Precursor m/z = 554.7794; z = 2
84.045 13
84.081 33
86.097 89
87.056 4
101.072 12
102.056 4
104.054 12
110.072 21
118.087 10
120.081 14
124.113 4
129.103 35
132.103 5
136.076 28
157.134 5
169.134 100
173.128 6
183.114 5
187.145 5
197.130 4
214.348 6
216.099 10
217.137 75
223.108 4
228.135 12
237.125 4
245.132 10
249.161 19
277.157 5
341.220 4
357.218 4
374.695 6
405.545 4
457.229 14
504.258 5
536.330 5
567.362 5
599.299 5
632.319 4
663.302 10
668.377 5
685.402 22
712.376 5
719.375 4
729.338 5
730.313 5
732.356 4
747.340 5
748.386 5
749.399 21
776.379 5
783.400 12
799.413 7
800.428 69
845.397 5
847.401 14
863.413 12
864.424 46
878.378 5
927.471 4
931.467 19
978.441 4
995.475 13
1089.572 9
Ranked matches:
1. LMDM[+15.9949]RLSQV | 99%
PTMs: oxidation on M4
Theoretical neutral mass: 1107.5417 Da
Bonds covered: 7 of 8
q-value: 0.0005
Protein's organism: Homo sapiens
Observed mass: 1107.544 Da
Order taken from the database: M4-R5
Fragment ions: L/I immonium = 86.10; a2 = 217.14; y7-CH4SO = 800.43; y7 = 864.42; y6-CH4SO = 685.40; y6 = 749.40; y8-CH4SO = 931.47; y7-NH3 = 847.40; y8 = 995.48; Q-NH3 immonium = 84.05; y2-H2O = 228.14; Q immonium = 101.07; b7 = 863.41; M immonium = 104.05; b2 = 245.13; b5 = 663.30; y1 = 118.09; b7-CH4SO = 799.41; b5-CH4SO = 599.30; b6 = 776.38; b7-H2O = 845.40; int M[+15.9949]RLS = 504.26; a6 = 748.39; y8-NH3 = 978.44; b8-CH4SO = 927.47

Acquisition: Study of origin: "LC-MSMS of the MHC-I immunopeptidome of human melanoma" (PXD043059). The analysed material came from Homo sapiens. Sample conditions: extract: MHC class I immunoprecipitated peptides. Keep in mind that nobody digested this sample with a protease before measuring it. The instrument used was orbitrap.